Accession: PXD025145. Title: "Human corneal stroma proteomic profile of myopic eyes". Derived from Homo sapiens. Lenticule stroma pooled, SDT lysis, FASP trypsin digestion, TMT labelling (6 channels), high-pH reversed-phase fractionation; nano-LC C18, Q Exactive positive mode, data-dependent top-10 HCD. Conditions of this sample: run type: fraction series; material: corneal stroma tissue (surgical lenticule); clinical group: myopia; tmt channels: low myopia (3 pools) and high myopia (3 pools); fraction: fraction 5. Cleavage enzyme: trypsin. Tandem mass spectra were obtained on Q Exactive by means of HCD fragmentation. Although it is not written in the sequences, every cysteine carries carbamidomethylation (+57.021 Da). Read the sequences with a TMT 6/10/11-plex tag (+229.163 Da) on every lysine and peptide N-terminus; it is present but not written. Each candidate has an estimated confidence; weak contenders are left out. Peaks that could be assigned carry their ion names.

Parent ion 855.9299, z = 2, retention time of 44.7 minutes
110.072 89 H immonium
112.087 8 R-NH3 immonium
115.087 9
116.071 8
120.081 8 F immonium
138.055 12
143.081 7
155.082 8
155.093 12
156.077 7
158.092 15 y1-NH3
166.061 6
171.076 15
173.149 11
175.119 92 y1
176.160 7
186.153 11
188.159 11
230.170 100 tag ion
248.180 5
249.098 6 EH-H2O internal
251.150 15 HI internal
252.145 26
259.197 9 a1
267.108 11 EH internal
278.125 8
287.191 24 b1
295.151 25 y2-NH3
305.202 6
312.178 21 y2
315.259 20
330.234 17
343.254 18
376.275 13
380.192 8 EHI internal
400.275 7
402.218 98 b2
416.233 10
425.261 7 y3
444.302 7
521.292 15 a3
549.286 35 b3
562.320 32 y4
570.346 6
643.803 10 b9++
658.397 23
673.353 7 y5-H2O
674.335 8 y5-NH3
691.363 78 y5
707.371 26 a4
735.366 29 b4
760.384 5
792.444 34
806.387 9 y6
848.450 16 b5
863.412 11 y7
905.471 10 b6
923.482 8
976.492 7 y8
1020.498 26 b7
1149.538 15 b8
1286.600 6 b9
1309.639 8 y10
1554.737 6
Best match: GDFWLGN[+0.9840]EHIHR (confident, 99%)
Bond coverage: 11 of 11
Measured neutral mass: 1709.845 Da
Order not shown by the fragments: none